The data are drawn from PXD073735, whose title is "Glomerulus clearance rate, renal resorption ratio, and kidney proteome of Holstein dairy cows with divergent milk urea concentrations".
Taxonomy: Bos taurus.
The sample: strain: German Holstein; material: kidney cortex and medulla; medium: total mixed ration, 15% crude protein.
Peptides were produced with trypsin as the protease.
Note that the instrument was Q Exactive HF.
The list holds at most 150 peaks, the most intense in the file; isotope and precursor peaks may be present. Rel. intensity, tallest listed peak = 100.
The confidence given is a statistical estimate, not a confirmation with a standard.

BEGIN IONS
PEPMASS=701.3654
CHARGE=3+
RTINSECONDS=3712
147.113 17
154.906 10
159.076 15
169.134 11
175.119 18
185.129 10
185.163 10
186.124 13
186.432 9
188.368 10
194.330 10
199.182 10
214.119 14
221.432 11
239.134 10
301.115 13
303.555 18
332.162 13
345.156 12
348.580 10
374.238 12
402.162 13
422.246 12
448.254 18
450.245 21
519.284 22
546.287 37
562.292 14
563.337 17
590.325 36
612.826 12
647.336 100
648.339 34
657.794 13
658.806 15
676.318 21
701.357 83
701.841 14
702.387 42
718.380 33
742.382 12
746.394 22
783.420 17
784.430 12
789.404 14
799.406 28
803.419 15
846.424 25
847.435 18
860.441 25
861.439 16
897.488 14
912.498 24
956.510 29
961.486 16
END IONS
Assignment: no peptide assigned